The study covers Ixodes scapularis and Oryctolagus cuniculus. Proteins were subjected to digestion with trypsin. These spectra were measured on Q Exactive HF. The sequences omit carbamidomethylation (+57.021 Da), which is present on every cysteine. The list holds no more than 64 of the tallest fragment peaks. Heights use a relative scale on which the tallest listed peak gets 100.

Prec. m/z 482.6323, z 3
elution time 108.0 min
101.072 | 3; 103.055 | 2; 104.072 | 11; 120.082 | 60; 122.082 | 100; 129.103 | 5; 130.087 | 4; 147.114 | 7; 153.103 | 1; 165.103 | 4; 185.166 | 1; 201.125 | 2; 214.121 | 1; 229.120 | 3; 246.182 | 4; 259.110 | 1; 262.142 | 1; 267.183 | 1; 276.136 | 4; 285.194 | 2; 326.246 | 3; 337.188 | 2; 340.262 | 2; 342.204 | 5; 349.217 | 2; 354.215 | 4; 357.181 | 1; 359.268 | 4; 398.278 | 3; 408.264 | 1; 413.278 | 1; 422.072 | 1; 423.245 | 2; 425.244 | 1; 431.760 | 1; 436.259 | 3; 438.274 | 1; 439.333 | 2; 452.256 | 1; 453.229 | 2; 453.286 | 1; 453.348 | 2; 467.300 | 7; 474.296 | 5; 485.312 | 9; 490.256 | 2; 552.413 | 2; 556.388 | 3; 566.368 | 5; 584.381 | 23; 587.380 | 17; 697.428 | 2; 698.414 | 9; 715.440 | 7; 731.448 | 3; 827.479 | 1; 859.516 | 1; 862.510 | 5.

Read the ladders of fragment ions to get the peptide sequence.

The 3+ precursor ion, m/z 482.6323, has neutral mass 1444.875 Da.

Starting from water plus a proton (19.018), the y series reads from the C-terminus:
y1 147.114: +128.096 = K
y2 246.182: +99.068 = V
y3 359.268: +113.086 = L/I
y4 474.296: +115.028 = D
y5 587.380: +113.084 = L/I
y6 715.440: +128.060 = Q
y7 862.510: +147.070 = F
From the last y ion to the whole peptide (MH+): 583.37 = a gap that this step does not resolve

b ions: N-terminus first, starting mass one proton (1.007):
b ion 285.194: +284.187 = maybe K + R; order not shown
b ion 398.278: +113.084 = L/I
b ion 485.312: +87.034 = S
b ion 584.381: +99.069 = V
b ion 731.448: +147.067 = F
b ion 859.516: +128.068 = Q

Sequence with mass gaps: [284.187 Da]LSVFQLDLVK. Read L as L or I.

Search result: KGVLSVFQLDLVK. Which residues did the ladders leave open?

The gap of 284.187 is KGV, calculated 284.185.
Peptide mass: 1444.865 Da (calculated).

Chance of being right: 99%
Marked peaks: 101.072 = imm. Q | 120.082 = imm. F | 129.103 = y1-18 | 130.087 = y1-17 | 147.114 = y1 | 201.125 = internal LS | 229.120 = internal LD | 246.182 = y2 | 267.183 = b3-18 | 276.136 = internal FQ | 285.194 = b3 | 342.204 = internal LDL | 349.217 = y6-18(2+) | 357.181 = internal QLD | 359.268 = y3 | 398.278 = b4 | 423.245 = y7-17(2+) | 431.760 = y7(2+) | 467.300 = b5-18 | 474.296 = y4 | 485.312 = b5 | 556.388 = a6 | 566.368 = b6-18 | 584.381 = b6 | 587.380 = y5 | 697.428 = y6-18 | 698.414 = y6-17 | 715.440 = y6 | 731.448 = b7 | 859.516 = b8 | 862.510 = y7